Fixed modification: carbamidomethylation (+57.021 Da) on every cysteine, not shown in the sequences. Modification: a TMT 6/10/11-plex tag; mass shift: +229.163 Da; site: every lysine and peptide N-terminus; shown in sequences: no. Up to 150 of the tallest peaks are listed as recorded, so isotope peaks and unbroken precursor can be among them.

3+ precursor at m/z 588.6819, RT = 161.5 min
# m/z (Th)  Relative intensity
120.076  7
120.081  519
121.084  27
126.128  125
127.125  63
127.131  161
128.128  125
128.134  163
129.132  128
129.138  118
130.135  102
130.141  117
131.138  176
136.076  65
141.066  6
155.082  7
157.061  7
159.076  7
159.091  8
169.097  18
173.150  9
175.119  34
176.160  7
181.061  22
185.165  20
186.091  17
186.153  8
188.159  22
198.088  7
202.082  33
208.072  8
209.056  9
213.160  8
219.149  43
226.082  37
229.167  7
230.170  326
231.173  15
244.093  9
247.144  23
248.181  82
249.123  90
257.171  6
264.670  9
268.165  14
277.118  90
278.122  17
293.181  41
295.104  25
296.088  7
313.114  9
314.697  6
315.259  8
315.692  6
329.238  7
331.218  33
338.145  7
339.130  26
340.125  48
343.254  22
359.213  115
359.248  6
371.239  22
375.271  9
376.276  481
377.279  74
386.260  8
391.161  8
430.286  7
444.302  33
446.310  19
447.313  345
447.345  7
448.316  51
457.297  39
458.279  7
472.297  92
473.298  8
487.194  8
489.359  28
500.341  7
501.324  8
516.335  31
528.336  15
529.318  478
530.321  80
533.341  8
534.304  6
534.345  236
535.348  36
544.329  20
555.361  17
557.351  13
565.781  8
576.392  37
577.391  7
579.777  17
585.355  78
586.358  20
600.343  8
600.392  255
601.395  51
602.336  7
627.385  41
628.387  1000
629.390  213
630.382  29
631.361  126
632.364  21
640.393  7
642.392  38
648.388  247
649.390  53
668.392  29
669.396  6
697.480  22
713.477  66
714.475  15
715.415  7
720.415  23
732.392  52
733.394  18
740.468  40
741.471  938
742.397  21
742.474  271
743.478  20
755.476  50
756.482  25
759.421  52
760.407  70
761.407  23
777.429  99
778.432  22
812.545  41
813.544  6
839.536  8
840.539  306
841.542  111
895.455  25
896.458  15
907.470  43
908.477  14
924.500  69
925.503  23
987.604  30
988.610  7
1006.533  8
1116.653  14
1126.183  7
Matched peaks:
mz,ion
376.276,y(1)
447.313,y(2)
534.345,y(3)
648.388,y(4)
777.429,y(5)
924.500,y(6)
359.213,b(1)
472.297,b(2)
529.318,b(3)
628.387,b(4)
741.471,b(5)
840.539,b(6)
987.604,b(7)
1116.653,b(8)
359.248,y(1)-NH3
430.286,y(2)-NH3
516.335,y(3)-H2O
630.382,y(4)-H2O
631.361,y(4)-NH3
315.692,y(4)-H2O(2+)
759.421,y(5)-H2O
760.407,y(5)-NH3
907.470,y(6)-NH3
1006.533,y(7)-NH3
331.218,a(1)
444.302,a(2)
501.324,a(3)
600.392,a(4)
713.477,a(5)
812.545,a(6)
141.066,int SA-H2O
159.076,int SA
185.165,int VL-CO
202.082,int NS
213.160,int VL
219.149,int VF-CO
226.082,int EN-H2O
244.093,int EN
247.144,int VF
249.123,int FE-CO
277.118,int FE
391.161,int FEN
120.081,imm(F)
230.170,intact tag
126.128,tag reporter
127.125,tag reporter
127.131,tag reporter
128.128,tag reporter
128.134,tag reporter
129.132,tag reporter
129.138,tag reporter
130.135,tag reporter
130.141,tag reporter
131.138,tag reporter
121.084,imm(F) isotope
231.173,intact tag isotope
278.122,int FE isotope
377.279,y(1) isotope
448.316,y(2) isotope
473.298,b(2) isotope
530.321,b(3) isotope
535.348,y(3) isotope
601.395,a(4) isotope
629.390,b(4) isotope
632.364,y(4)-NH3 isotope
649.390,y(4) isotope
714.475,a(5) isotope
742.474,b(5) isotope
743.478,b(5) 2nd isotope
761.407,y(5)-NH3 isotope
778.432,y(5) isotope
813.544,a(6) isotope
841.542,b(6) isotope
908.477,y(6)-NH3 isotope
925.503,y(6) isotope
988.610,b(7) isotope
Suggested sequence: ELGVLVFENSAK (99%)
Modifications: only the fixed ones
Formula: C75[13C]8H136N16[15N]2O23
Precursor error: +0.2 ppm
Intensity explained: 86%
Bonds covered: 11 of 11
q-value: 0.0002
Taxon: Homo sapiens
Precursor neutral mass: 1763.024 Da
Order not shown by the fragments: none

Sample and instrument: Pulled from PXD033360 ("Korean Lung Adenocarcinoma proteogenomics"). The material is from Homo sapiens. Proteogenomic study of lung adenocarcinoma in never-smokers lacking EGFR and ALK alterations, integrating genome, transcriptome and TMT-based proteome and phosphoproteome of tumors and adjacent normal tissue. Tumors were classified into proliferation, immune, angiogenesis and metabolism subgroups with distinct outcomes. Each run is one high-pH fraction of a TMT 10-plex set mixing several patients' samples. The digest was prepared with trypsin. Tandem mass spectra were obtained on Q Exactive by means of HCD fragmentation.